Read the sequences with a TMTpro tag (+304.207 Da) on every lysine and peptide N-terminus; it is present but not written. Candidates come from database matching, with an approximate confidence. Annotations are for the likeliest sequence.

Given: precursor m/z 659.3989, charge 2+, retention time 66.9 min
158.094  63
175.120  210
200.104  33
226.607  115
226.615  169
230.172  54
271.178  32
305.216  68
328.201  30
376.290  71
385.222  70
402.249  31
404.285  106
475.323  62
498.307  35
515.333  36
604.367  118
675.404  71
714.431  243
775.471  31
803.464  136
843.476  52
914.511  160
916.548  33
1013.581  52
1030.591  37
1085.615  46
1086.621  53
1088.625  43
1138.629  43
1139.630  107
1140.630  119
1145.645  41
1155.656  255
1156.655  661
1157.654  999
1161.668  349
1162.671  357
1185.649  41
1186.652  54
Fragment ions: {"y(1) +R": 175.12, "y(4) +GGL": 402.25, "y(5) +L": 515.33, "y(7) +AQ": 714.43, "y(8) +E": 843.48, "y(9) +A": 914.51, "b(1) +V": 404.29, "b(2) +A": 475.32, "b(3) +E": 604.37, "b(4) +A": 675.40, "b(5) +Q": 803.46, "b(6) +L": 916.55, "b(8) +GG": 1030.59, "y(1)-NH3": 158.09, "y(2)-NH3": 271.18, "y(3)-NH3": 328.20, "y(4)-NH3": 385.22, "y(5)-NH3": 498.31, "a(1)": 376.29, "a(5)": 775.47, "whole tag": 305.22}
Proposed sequence: VAEAQLGGLR (confidence 0.99)
Mods: only the fixed ones; Formula: C51[13C]7H101N15[15N]2O17; Theoretical neutral mass: 1316.7737 Da; Intensity explained: 32%; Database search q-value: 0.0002; From protein: Rootletin (Crocc, Q8CJ40); Location: 1429-1438; Observed mass: 1316.783 Da; Order not fixed by the main ion series: none

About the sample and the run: Sample from Mus musculus. Experimental condition: run type: fraction series; material: neocortex; fraction: basic pH fraction 64. The proteins were cleaved with trypsin. Recorded with HCD fragmentation (instrument: Orbitrap Exploris 480).